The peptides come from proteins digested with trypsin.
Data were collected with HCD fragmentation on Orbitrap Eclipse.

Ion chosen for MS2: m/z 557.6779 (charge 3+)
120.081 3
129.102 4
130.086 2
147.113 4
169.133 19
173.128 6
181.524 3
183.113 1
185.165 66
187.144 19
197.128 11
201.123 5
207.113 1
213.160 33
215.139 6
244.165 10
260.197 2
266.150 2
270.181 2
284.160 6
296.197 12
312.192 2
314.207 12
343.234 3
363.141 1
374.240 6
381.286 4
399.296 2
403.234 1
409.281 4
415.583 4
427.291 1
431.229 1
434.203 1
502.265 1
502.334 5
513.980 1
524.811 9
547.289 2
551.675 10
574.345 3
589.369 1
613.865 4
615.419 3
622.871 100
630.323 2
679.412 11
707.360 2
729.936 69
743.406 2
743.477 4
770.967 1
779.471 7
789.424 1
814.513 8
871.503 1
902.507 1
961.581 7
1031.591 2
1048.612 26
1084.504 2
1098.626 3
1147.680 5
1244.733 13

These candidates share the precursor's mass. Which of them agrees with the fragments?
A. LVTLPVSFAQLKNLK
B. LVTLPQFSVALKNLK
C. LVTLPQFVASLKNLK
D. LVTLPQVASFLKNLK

A

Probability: 99%
Fragment ions:
mz,ion
147.11,y1
260.20,y2
374.24,y3
502.33,y4
615.42,y5
743.48,y6
814.51,y7
961.58,y8
1048.61,y9
524.81,y9^2
1147.68,y10
574.35,y10^2
1244.73,y11
622.87,y11^2
679.41,y12^2
729.94,y13^2
779.47,y14^2
213.16,b2
314.21,b3
427.29,b4
129.10,y1-18
130.09,y1-17
1031.59,y9-17
613.87,y11-18^2
296.20,b3-18
409.28,b4-18
185.17,a2
399.30,a4
551.68,p-18^3
169.13,PV-28 internal
173.13,VT-28 internal
183.11,VT-18 internal
187.14,TL-28 internal
197.13,PV internal
201.12,VT internal
215.14,TL internal
266.15,PVS-18 internal
284.16,PVS internal
312.19,TLP internal
431.23,PVSF internal
434.20,SFAQ internal
502.27,PVSFA internal
630.32,PVSFAQ internal
120.08,imm(F)